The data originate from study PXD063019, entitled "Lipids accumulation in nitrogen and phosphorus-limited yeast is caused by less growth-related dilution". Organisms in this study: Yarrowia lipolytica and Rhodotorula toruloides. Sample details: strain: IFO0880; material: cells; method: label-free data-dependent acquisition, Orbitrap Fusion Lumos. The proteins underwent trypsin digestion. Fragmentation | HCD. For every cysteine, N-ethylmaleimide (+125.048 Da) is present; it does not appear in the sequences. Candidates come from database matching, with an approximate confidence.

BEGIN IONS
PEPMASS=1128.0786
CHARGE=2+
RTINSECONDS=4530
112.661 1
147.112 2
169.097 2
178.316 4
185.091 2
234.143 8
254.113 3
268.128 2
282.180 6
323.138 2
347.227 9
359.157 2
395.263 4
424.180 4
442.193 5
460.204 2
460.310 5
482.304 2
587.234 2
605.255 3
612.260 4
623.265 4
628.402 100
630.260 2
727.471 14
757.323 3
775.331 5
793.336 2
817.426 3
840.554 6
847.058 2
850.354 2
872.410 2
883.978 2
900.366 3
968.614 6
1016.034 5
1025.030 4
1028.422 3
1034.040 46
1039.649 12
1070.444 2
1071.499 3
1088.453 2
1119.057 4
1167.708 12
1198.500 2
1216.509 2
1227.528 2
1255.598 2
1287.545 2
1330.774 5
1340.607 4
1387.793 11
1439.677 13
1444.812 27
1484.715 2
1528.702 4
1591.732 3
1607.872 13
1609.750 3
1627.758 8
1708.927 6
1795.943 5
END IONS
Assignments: 147.112 y1 +K; 234.143 y2 +S; 347.227 y3 +L; 460.310 y4 +L; 628.402 y6 +PA; 727.471 y7 +V; 840.554 y8 +L; 968.614 y9 +Q; 1039.649 y10 +A; 1167.708 y11 +Q; 1330.774 y12 +Y; 1387.793 y13 +G; 1444.812 y14 +G; 1607.872 y15 +Y; 1708.927 y16 +T; 1795.943 y17 +S; 1034.040 y20(2+) +PSS; 460.204 b5; 1088.453 b11; 1216.509 b12 +Q; 1287.545 b13 +A; 1528.702 b15 +QL; 1627.758 b16 +V; 1025.030 y20-18(2+); 268.128 b3-18; 442.193 b5-18; 793.336 b8-18; 850.354 b9-18; 1070.444 b11-18; 1198.500 b12-18; 1609.750 b16-18; 169.097 PA internal; 185.091 PS internal; 282.180 PAL internal; 359.157 PSSS internal; 395.263 PALL internal; 623.265 PSSSTY internal
Candidate peptides:
1. STPSSSTYGGYQAQLVPALLSK [high, 99%]
Modifications: none; Precursor error: -2.4 ppm; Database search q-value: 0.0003; Measured neutral mass: 2254.143 Da; Order not shown by the fragments: S1-T2, P3-S5, P17-A18